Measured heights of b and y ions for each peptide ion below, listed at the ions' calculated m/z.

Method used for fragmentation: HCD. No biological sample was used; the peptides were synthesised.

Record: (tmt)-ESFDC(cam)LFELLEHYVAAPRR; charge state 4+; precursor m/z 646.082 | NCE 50
708.340 : 999 = b4,
175.119 : 470 = y1,
446.245 : 460 = b2,
359.213 : 320 = b1,
593.313 : 300 = b3,
868.371 : 250 = b5,
331.220 : 140 = y2,
832.479 : 90 = y7,
669.415 : 80 = y6,
485.272 : 70 = y8²⁺,
570.347 : 50 = y5,
981.455 : 40 = b6,
499.310 : 30 = y4,
969.538 : 30 = y8,
335.211 : 20 = y6²⁺,
416.743 : 20 = y7²⁺,
549.794 : 20 = y9²⁺,
606.336 : 20 = y10²⁺,
727.399 : 20 = y12²⁺,
1098.580 : 10 = y9

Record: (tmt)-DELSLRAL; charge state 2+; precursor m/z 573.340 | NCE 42
674.356 : 999 = b4,
474.240 : 789 = b2,
587.324 : 649 = b3,
345.197 : 579 = b1,
801.483 : 529 = y7,
472.274 : 480 = b6²⁺,
672.440 : 300 = y6,
132.102 : 280 = y1,
787.440 : 230 = b5,
203.139 : 210 = y2,
359.240 : 150 = y3,
507.793 : 80 = b7²⁺

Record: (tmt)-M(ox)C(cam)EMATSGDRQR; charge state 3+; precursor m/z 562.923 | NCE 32
230.143 : 999 = y3²⁺,
511.246 : 420 = y9²⁺,
666.279 : 350 = b3,
175.119 : 190 = y1,
655.782 : 180 = y11²⁺,
797.319 : 160 = b4,
1228.485 : 160 = b9,
868.356 : 130 = b5,
756.826 : 120 = b11²⁺,
537.236 : 110 = b2,
692.796 : 100 = b10²⁺,
303.178 : 70 = y2,
359.683 : 70 = y6²⁺,
410.207 : 60 = y7²⁺,
459.279 : 60 = y3,
575.767 : 60 = y10²⁺,
718.359 : 60 = y6,
377.206 : 50 = b1,
445.726 : 50 = y8²⁺,
819.407 : 50 = y7,
316.167 : 30 = y5²⁺,
631.327 : 30 = y5,
287.656 : 20 = y4²⁺

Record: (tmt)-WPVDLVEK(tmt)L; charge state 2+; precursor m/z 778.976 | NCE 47
416.250 : 999 = b1,
489.360 : 500 = y2,
727.398 : 450 = b4,
618.402 : 340 = y3,
717.471 : 240 = y4,
830.555 : 140 = y5,
840.482 : 80 = b5,
1141.703 : 80 = y8,
945.582 : 70 = y6,
513.302 : 50 = b2,
612.371 : 50 = b3,
939.550 : 20 = b6,
1044.650 : 20 = y7

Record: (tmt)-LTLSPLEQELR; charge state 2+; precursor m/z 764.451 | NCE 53
175.119 : 999 = y1,
343.254 : 899 = b1,
444.302 : 889 = b2,
288.203 : 579 = y2,
644.418 : 549 = b4,
557.386 : 370 = b3,
545.304 : 120 = y4,
417.246 : 40 = y3,
854.555 : 40 = b6,
884.484 : 30 = y7,
674.347 : 20 = y5,
741.471 : 20 = b5,
983.597 : 20 = b7,
1084.600 : 20 = y9